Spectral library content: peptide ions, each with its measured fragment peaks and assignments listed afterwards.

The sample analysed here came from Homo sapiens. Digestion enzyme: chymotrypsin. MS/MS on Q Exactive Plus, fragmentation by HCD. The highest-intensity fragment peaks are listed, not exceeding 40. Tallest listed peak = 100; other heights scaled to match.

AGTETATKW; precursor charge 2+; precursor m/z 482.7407
101.071 11 a(2)+
102.055 15 imm. E
110.071 55
120.081 14
129.066 12 b(2)+
129.102 100
132.102 9
136.076 25
159.076 12
159.092 18 imm. W
182.081 19
184.108 10
185.092 10
188.070 49
203.102 12
205.097 27 y(1)+
212.103 12 b(3)-H2O+
213.085 12
230.114 14 b(3)+
230.149 30
231.097 14
333.192 23 y(2)+
337.150 12
341.144 11 b(4)-H2O+
359.881 12
364.830 11
374.161 19
409.705 24 y(7)-H2O++
434.240 15 y(3)+
438.216 19 y(8)-H2O++
473.732 10 parent-H2O++
484.785 20
496.709 28
505.282 13
539.313 13
553.315 14
560.738 40
596.270 11
606.324 34 y(5)+
735.367 14 y(6)+
Confidence: secure, 99%

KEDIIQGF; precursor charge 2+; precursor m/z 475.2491
101.071 20 imm. Q
102.055 5 imm. E
110.071 13
120.081 100 imm. F
129.102 30
132.102 12
136.076 15
156.076 7
165.054 7
166.086 97 y(1)+
177.102 29
182.081 12
186.088 5 int. QG
197.165 7
210.025 23
223.107 54 y(2)+
229.119 5 int. DI
240.133 6 b(2)-H2O+
242.150 10 int. IQ
253.074 9
258.145 9 b(2)+
264.018 29
281.069 13
333.155 17 y(3)-H2O+
351.166 7 y(3)+
355.161 5 b(3)-H2O+
358.161 5 int. EDI
373.172 9 b(3)+
458.259 10 a(4)+
468.248 7 b(4)-H2O+
484.203 10
486.254 40 b(4)+
565.215 11
571.342 15 a(5)+
581.325 5 b(5)-H2O+
599.339 30 b(5)+
616.364 5
709.390 7 b(6)-H2O+
727.398 9 b(6)+
784.409 6
Confidence: probable, 90%